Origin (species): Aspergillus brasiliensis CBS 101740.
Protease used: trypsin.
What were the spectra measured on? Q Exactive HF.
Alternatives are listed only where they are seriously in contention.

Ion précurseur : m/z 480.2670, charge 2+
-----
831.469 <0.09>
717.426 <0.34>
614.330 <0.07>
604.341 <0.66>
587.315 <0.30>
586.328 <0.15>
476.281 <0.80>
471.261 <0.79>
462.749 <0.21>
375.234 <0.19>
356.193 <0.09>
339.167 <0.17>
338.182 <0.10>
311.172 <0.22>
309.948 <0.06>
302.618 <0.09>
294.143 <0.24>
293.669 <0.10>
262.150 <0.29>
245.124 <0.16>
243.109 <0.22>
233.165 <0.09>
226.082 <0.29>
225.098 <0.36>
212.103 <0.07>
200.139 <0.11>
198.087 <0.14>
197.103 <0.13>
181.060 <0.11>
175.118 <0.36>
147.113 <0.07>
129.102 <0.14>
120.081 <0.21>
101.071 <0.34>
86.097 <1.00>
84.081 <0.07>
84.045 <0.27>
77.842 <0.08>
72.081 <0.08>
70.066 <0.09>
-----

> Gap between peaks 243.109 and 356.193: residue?
Measured gap 113.084 versus residue mass 113.084: a match to leucine or isoleucine (L/I).

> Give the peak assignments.
175.118  y1 +R
262.150  y2 +S
375.234  y3 +I
476.281  y4 +T
604.341  y5 +Q
717.426  y6 +I
831.469  y7 +N
243.109  b2 +QN
356.193  b3 +I
245.124  y2-NH3
586.328  y5-H2O
587.315  y5-NH3
293.669  y5-H2O²⁺
225.098  b2-H2O
226.082  b2-NH3
338.182  b3-H2O
339.167  b3-NH3
101.071  a1
471.261  prec-H2O²⁺
84.045  immonium Q-NH3
86.097  immonium L/I

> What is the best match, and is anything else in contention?
#1 QNIQTISR - almost certain, 99%

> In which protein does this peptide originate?
mitochondrial processing peptidase (ASPBRDRAFT_52481, A0A1L9URW4), residues 514 to 521.

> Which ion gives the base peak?
For m/z 86.097, the assignment is immonium L/I: the immonium ion of leucine or isoleucine.

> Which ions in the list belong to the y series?
y1, y2, y3, y4, y5, y6 and y7.